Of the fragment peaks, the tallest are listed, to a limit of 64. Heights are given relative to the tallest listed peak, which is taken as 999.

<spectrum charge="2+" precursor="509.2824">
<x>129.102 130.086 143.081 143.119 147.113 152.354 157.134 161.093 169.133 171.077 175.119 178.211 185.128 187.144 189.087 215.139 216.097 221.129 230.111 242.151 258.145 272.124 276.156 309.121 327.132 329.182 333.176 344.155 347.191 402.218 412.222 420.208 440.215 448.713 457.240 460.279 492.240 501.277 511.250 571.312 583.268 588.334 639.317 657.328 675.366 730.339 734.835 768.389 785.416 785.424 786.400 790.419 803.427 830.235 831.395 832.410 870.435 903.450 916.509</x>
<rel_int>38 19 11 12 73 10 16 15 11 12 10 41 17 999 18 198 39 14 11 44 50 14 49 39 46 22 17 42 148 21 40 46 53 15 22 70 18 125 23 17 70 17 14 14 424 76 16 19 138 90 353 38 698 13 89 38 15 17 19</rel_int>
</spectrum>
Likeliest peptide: TLQSQIAEK (confidence 0.99)
Calculated monoisotopic mass: 1016.5502 Da | Cleavages seen: 8 of 8 | Source protein: CAP-Gly domain-containing linker protein 1-like isoform X1 (LOC113491690, A0A7E5V8H7) | Neutral mass: 1016.550 Da | Order not shown by the fragments: none
Matched peaks: 147.113 y_1; 276.156 y_2; 347.191 y_3; 460.279 y_4; 588.334 y_5; 675.366 y_6; 803.427 y_7; 402.218 y_7++; 916.509 y_8; 215.139 b_2; 129.102 y_1-H2O; 130.086 y_1-NH3; 258.145 y_2-H2O; 329.182 y_3-H2O; 571.312 y_5-NH3; 785.416 y_7-H2O; 786.400 y_7-NH3; 412.222 b_4-H2O; 187.144 a_2; 157.134 int(IA-CO); 185.128 int(IA); 216.097 int(QS); 242.151 int(LQ); 344.155 int(QSQ); 457.240 int(LQSQ)

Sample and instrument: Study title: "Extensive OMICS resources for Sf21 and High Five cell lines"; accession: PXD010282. Organisms in this study: Spodoptera frugiperda and Trichoplusia ni. Conditions of this sample: strain: High Five; material: cells; extract: tryptic peptides, high pH reversed-phase prefractionated; method: MaxQuant Andromeda peak list, HCD FTMS. Proteolysis was carried out with trypsin. Charge deconvolution was applied to those fragments whose charge was readable.